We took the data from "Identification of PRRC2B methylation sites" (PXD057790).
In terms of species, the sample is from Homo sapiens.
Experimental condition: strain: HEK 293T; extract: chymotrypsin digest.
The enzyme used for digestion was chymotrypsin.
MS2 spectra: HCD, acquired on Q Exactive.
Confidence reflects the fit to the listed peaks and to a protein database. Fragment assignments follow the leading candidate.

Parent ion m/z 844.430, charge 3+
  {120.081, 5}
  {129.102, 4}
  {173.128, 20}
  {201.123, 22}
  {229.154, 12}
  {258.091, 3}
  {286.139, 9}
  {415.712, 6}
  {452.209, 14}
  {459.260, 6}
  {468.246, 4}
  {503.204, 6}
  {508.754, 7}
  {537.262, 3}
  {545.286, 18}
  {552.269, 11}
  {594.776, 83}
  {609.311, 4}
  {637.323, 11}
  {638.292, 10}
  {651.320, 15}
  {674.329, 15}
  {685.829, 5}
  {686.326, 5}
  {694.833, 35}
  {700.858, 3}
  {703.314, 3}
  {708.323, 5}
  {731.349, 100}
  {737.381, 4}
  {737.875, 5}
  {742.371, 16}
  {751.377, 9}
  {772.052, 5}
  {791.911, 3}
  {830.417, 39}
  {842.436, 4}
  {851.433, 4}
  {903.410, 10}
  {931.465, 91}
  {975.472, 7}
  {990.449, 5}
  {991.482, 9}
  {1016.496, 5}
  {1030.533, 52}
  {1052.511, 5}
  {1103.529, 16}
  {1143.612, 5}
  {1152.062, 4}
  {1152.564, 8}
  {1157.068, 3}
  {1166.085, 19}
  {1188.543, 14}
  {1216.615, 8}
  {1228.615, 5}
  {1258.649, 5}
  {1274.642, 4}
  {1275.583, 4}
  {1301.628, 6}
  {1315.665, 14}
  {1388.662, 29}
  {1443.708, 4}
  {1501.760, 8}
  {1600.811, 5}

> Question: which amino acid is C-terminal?
Leucine or isoleucine, L/I.

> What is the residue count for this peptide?
22 residues long.

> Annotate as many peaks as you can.
  229.154 y2 +PL
  545.286 y4 +C[+57.0215]R
  674.329 y5 +E
  731.349 y6 +G
  830.417 y7 +V
  415.712 y7^2
  931.465 y8 +T
  1030.533 y9 +V
  1143.612 y10 +I
  1258.649 y11 +D
  1315.665 y12 +G
  1166.085 y20^2
  201.123 b2 +LS
  975.472 b8
  1103.529 b9 +Q
  552.269 b9^2
  1216.615 b10 +I
  637.323 b11^2 +G
  1388.662 b12 +D
  694.833 b12^2
  751.377 b13^2 +I
  1600.811 b14 +V
  851.433 b15^2 +T
  1152.062 b20^2
  1157.068 y20-18^2
  685.829 b12-18^2
  686.326 b12-17^2
  742.371 b13-18^2
  791.911 b14-18^2
  842.436 b15-18^2
  173.128 a2
  258.091 internal-PC[+57.0215]
  286.139 internal-IGD
  503.204 internal-GEC[+57.0215]R
  120.081 Imm-F
  1152.564 b20^2 13C

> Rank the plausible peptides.
LSPC[+57.0215]FRDVQIGDIVTVGEC[+57.0215]RPL, 99%

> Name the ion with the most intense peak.
m/z 731.349 is due to y6, that is, the last 6 residues (GECRPL), charge 1+.

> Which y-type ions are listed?
y2, y4, y5, y6, y7, y8, y9, y10, y11, y12 and y20.

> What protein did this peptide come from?
Small ribosomal subunit protein uS17 (RPS11, P62280), residues 113 to 134.

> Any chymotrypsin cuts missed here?
The number of missed sites is 2: after L1 and F5.